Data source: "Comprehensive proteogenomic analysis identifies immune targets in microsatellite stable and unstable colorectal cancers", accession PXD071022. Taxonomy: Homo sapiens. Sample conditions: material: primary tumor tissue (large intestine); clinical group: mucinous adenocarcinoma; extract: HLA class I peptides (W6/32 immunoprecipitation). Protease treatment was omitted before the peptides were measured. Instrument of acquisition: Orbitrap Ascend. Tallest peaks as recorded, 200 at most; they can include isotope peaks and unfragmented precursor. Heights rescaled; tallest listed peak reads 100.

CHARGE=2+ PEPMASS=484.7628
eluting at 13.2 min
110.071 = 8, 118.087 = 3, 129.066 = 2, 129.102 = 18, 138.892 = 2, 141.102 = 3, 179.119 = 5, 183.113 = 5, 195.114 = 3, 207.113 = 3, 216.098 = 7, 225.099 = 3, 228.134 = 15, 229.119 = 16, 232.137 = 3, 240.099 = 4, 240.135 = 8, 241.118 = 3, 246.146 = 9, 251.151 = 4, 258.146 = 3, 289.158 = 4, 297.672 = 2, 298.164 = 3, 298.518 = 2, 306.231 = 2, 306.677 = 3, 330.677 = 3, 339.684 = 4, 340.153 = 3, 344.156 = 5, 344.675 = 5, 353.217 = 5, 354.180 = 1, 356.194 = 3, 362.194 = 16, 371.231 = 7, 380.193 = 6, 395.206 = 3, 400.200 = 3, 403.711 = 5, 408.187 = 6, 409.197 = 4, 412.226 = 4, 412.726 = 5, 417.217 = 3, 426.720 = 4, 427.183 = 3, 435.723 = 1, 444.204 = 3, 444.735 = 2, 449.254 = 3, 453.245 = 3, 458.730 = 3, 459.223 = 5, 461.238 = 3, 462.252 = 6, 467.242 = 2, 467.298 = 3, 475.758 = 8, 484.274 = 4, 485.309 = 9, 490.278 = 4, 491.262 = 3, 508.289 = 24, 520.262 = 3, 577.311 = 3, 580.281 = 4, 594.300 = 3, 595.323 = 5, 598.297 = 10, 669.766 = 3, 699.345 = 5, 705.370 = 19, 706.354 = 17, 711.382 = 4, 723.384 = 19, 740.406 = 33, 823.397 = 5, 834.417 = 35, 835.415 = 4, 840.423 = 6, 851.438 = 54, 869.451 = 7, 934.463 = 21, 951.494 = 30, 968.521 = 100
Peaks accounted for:
118.087 → y1
246.146 → y2
461.238 → y4
598.297 → y5
711.382 → y6
356.194 → y6++
840.423 → y7
258.146 → b2
371.231 → b3
508.289 → b4
595.323 → b5
298.164 → b5++
723.384 → b6
362.194 → b6++
851.438 → b7
228.134 → y2-H2O
229.119 → y2-NH3
580.281 → y5-H2O
823.397 → y7-NH3
240.135 → b2-H2O
241.118 → b2-NH3
353.217 → b3-H2O
490.278 → b4-H2O
491.262 → b4-NH3
577.311 → b5-H2O
289.158 → b5-H2O++
705.370 → b6-H2O
706.354 → b6-NH3
834.417 → b7-NH3
417.217 → b7-H2O++
475.758 → precursor-H2O++
968.521 → precursor
216.098 → int SQ
225.099 → int HS
251.151 → int IH
344.156 → int SQQ
380.193 → int EIH
110.071 → H immonium
835.415 → b7-NH3 M+1
Assignment: KEIHSQQV
Match confidence: very high
Lower-ranked matches: none in contention
Modifications: none
Chemical formula: C41H69N13O14
Calculated mass: 967.5087 Da
Explained intensity: 64%
Cleavages seen: 7 of 7
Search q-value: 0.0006
Protein match: Syntaxin-18 (STX18, Q9P2W9)
Taxon: Homo sapiens
Neutral mass: 967.511 Da
Residues the ladder does not order: none